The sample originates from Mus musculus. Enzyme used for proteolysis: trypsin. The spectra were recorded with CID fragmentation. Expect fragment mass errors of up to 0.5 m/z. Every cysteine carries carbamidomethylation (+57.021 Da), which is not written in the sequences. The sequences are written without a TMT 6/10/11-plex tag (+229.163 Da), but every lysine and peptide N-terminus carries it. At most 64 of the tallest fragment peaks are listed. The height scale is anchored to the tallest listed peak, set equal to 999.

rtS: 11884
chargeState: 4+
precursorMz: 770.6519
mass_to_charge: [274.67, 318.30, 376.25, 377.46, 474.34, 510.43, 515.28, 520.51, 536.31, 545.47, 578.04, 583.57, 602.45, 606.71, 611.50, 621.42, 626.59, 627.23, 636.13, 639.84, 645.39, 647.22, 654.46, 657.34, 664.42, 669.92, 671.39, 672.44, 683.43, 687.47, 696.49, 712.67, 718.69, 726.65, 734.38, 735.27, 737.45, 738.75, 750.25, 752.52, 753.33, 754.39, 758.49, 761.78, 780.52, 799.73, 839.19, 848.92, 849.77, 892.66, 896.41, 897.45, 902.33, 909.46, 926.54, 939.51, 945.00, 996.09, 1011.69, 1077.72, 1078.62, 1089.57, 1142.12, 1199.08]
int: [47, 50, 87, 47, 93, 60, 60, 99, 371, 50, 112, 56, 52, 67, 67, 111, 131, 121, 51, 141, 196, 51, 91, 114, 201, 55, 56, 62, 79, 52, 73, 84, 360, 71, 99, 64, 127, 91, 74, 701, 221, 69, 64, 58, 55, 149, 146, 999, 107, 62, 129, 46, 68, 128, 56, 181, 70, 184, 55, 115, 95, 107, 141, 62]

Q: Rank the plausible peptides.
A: YQQELEEEIKELYENFCK
Chance of being right: 99%

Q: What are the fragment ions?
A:
m/z 376.25: y1
m/z 536.31: y2
m/z 545.47: y6^2
m/z 621.42: a3
m/z 639.84: b8^2
m/z 683.43: y3
m/z 696.49: b9^2
m/z 909.46: y5-17
m/z 926.54: y5
m/z 939.51: b11^2
m/z 996.09: b12^2
m/z 1077.72: b13^2
m/z 1089.57: y6
m/z 1142.12: b14^2
m/z 1199.08: b15^2

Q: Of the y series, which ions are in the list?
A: y1, y2, y3, y5 and y6.

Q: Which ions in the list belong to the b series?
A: b8, b9, b11, b12, b13, b14 and b15.

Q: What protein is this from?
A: Atlastin-3 (Atl3, Q91YH5), residues 413 to 430.

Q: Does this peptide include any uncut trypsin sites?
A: Yes; the enzyme missed 1, after K10.